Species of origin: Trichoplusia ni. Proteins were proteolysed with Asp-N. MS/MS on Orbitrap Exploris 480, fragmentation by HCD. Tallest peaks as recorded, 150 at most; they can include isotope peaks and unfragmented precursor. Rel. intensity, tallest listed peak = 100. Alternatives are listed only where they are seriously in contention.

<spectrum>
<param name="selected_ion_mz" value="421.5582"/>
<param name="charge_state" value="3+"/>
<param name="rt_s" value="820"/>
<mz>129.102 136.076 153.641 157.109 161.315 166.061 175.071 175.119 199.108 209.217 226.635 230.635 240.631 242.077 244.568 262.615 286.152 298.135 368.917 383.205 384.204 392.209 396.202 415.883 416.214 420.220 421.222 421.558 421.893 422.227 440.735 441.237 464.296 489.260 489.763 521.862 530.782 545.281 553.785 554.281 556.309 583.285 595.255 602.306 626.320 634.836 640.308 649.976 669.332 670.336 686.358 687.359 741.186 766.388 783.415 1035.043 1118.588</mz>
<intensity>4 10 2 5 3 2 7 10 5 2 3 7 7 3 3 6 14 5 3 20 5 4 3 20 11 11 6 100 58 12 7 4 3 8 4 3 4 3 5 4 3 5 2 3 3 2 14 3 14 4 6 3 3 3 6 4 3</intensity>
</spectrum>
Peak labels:
175.119	y1 +R
230.635	y3 2+ +RE
686.358	y5 +PE
783.415	y6 +P
392.209	y6 2+
440.735	y7 2+ +P
489.260	y8 2+ +P
553.785	y9 2+ +E
286.152	b2 +RE
383.205	b3 +P
240.631	b4 2+ +P
157.109	y1-H2O
669.332	y5-NH3
766.388	y6-NH3
415.883	precursor-NH3 3+
421.558	precursor 3+
416.214	precursor-NH3 3+ M+1
421.893	precursor 3+ M+1
422.227	precursor 3+ M+2
441.237	y7 2+ M+1
489.763	y8 2+ M+1
554.281	y9 2+ M+1
670.336	y5-NH3 M+1
687.359	y5 M+1
Likeliest peptide: REPPPPERER - confident, 99%
Formula: C53H87N19O17 | Calculated monoisotopic mass: 1261.6527 Da | Matched intensity: 71% | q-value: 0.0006 | Protein: Cleavage and polyadenylation specificity factor subunit 6 (LOC113500207, A0A7E5W943) | Location: 728-737 | Precursor neutral mass: 1261.653 Da | Cleavage: one end was not made by the enzyme